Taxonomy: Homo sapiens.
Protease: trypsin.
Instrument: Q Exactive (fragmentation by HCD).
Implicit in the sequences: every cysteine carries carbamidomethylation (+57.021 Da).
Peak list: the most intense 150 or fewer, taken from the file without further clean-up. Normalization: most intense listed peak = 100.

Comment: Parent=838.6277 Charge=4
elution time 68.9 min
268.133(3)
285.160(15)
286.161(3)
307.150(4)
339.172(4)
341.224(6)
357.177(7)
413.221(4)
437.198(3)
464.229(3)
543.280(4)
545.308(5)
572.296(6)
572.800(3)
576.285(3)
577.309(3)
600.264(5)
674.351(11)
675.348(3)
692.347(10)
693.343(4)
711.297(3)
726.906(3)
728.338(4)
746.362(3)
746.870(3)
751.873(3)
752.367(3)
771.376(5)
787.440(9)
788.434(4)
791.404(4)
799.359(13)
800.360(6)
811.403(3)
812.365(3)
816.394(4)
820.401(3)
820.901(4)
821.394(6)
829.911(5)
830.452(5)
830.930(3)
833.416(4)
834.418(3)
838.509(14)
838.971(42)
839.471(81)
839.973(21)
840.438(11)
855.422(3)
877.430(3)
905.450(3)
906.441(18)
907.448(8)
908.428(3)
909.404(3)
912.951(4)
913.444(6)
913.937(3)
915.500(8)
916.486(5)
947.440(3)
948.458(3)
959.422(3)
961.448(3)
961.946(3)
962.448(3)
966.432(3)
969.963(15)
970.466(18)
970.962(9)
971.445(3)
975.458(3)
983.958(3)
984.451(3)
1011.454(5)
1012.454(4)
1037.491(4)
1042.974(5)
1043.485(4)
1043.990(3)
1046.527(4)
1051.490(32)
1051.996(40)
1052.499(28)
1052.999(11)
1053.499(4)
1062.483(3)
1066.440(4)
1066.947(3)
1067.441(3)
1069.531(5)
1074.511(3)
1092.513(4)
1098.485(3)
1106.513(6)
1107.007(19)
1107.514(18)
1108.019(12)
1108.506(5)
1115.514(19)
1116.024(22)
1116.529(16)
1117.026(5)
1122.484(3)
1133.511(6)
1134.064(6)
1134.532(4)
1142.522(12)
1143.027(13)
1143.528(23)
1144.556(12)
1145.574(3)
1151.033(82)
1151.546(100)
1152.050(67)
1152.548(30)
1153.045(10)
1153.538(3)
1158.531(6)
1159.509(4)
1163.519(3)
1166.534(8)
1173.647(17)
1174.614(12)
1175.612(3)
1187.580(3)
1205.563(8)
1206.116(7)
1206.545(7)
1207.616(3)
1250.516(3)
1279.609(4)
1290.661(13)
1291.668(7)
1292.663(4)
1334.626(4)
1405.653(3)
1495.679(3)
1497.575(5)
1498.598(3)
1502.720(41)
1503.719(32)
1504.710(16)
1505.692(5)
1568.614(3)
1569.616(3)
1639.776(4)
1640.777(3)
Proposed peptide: HSAPALDVDWQSNNTFASCSTDMCIHVCK (0.90)
Mods: only the fixed ones
Chemical formula: C139H211N41O48S4
Monoisotopic mass: 3350.4213 Da
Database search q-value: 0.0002
Protein: F-box-like/WD repeat-containing protein TBL1XR1 (TBL1XR1, Q9BZK7)
Location: 307-335
Taxon: Homo sapiens
Neutral mass: 3350.482 Da
Cleavage: one end was not made by the enzyme
Order not shown by the fragments: H1-A5, S12-F16, T21-D22, C24-I25, H26-V27, C28-K29
Matched peaks:
m/z 307.150: y2
m/z 543.280: y4
m/z 816.394: y6
m/z 947.440: y7
m/z 1163.519: y9
m/z 1250.516: y10
m/z 1497.575: y12
m/z 1568.614: y13
m/z 1066.440: y18^2
m/z 711.297: y18^3
m/z 464.229: b5
m/z 577.309: b6
m/z 692.347: b7
m/z 791.404: b8
m/z 906.441: b9
m/z 1092.513: b10
m/z 971.445: b18^2
m/z 799.359: y6-17
m/z 1074.511: b10-18
m/z 800.360: y6-17 13C
m/z 907.448: b9 13C
m/z 1066.947: y18^2 13C
m/z 1067.441: y18^2 13C2
m/z 1569.616: y13 13C